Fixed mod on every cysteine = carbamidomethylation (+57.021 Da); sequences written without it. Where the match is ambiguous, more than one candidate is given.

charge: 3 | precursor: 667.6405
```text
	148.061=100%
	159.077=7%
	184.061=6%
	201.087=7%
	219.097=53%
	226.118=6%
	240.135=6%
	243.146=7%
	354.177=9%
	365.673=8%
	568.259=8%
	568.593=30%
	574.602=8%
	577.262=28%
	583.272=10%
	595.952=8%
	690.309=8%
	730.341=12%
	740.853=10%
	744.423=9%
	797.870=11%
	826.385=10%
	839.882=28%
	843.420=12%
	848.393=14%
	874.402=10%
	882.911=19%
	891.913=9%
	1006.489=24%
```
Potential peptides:
* KNEKDDLYKDSSGNTSAE - confident
PTMs: none | Error: +1.3 ppm | Cleavages seen: 9 of 17 | Order not shown by the fragments: K1-N2, E3-D6, K9-G13
Ion assignments: 148.061 [y1]; 219.097 [y2]; 839.882 [b15-NH3^2]; 1006.489 [b8]; 882.911 [b16-H2O^2]; 848.393 [b15^2]; 730.341 [b6]; 843.420 [b7]; 797.870 [b14^2]; 826.385 [b7-NH3]; 740.853 [b13^2]; 354.177 [b3-H2O]; 891.913 [b16^2]; 365.673 [b6^2]; 201.087 [y2-H2O]; 159.077 [SA internal]; 243.146 [b2]; 226.118 [b2-NH3]

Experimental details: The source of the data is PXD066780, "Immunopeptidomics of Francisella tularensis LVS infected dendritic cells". MHC-II (I-Ab) complexes were immunoprecipitated with Y-3P antibody, acid-eluted and cleaned by SCX and C18 solid-phase extraction. Bacterial pellets were lysed in SDC and digested with Lys-C/trypsin. Nano-LC C18 reversed phase with positive-mode HCD DDA on a Q Exactive. No protease step here; the peptides were measured undigested. Analysis was carried out on Q Exactive.